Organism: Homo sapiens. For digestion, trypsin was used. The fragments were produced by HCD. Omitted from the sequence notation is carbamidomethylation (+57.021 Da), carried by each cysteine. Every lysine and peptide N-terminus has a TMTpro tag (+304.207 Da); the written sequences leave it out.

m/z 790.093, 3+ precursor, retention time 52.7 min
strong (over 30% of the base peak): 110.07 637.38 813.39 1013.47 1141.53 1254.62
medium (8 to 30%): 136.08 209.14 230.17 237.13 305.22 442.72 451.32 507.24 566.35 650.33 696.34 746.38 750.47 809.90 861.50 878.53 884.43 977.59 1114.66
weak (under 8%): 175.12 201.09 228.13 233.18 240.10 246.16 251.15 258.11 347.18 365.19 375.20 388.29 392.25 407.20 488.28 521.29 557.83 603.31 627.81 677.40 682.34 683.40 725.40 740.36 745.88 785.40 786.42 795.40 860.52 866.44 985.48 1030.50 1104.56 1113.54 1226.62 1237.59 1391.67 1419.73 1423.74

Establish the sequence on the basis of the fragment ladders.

Since the precursor at m/z 790.093 has charge 3+, its neutral mass is 2367.257 Da.

For the y series, read from the C-terminus and start from water plus a proton (19.018):
y1 451.32: +432.30 = K(+304.21)
y2 566.35: +115.03 = D
y3 637.38: +71.03 = A
y4 750.47: +113.09 = L/I
y5 878.53: +128.06 = Q
y6 977.59: +99.06 = V
y7 1114.66: +137.07 = H
From the final y ion to the whole peptide (MH+): 1253.60 = an open gap

The b-ion series, read from the N-terminus, with a start of 1.007 (one proton):
b1 392.25: +391.24 = S with the terminal +304.21
b2 521.29: +129.04 = E
b3 650.33: +129.04 = E
b4 813.39: +163.06 = Y
b5 884.43: +71.04 = A
b6 1013.47: +129.04 = E
b7 1141.53: +128.06 = Q
b8 1254.62: +113.09 = L/I
b9 1391.67: +137.05 = H

matched_peptide = SEEYAEQLHVQLADK; calculated_mass = 2367.257 Da. These steps cannot tell L from I.

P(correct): 0.99
Assigned peaks: 110.07 [imm. H], 136.08 [imm. Y], 201.09 [internal AE], 209.14 [internal HV-CO], 228.13 [internal VQ], 237.13 [internal HV], 240.10 [internal EQ-H2O], 251.15 [internal LH], 258.11 [internal EQ], 305.22 [tag ion], 365.19 [internal HVQ], 392.25 [b1], 451.32 [y1], 521.29 [b2], 557.83 [y7++], 566.35 [y2], 637.38 [y3], 650.33 [b3], 696.34 [b9++], 745.88 [b10++], 746.38 [b10++ 13C], 750.47 [y4], 785.40 [a4], 809.90 [b11++], 813.39 [b4], 860.52 [y5-H2O], 861.50 [y5-NH3], 878.53 [y5], 884.43 [b5], 977.59 [y6], 985.48 [a6], 1013.47 [b6], 1113.54 [a7], 1114.66 [y7], 1141.53 [b7], 1226.62 [a8], 1237.59 [b8-NH3], 1254.62 [b8], 1391.67 [b9]